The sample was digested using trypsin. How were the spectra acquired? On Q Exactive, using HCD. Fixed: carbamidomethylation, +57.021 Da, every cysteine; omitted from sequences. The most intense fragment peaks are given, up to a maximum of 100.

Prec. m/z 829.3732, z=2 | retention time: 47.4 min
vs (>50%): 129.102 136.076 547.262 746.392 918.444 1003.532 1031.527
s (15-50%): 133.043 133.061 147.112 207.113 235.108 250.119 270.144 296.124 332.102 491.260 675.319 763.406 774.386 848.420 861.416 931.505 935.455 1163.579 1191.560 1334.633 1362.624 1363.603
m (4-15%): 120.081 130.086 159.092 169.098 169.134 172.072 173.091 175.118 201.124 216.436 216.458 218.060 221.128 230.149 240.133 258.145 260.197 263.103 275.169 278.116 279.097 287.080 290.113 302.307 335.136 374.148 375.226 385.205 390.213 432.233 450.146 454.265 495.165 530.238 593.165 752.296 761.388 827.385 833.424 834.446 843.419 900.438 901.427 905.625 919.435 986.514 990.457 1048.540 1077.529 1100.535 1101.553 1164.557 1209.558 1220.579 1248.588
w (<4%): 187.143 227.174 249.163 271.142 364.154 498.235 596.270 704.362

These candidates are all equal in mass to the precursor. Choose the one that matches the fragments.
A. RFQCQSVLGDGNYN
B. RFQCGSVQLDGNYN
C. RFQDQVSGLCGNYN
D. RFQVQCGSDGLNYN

Answer: C

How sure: 0.99
Annotation: {"120.081": "imm. F", "133.043": "imm. C(cam)", "133.061": "y1", "136.076": "imm. Y", "240.133": "int. SGL-H2O", "258.145": "int. SGL", "278.116": "y2-H2O", "279.097": "y2-NH3", "296.124": "y2", "332.102": "int. CGN", "335.136": "int. GNY", "432.233": "b3", "495.165": "int. CGNY", "530.238": "b4-NH3", "547.262": "b4", "675.319": "b5", "746.392": "a6", "774.386": "b6", "833.424": "a7", "843.419": "b7-H2O", "861.416": "b7", "900.438": "b8-H2O", "901.427": "b8-NH3", "918.444": "b8", "1003.532": "a9", "1031.527": "b9", "1191.560": "b10", "1220.579": "a11", "1248.588": "b11", "1334.633": "a12", "1362.624": "b12"}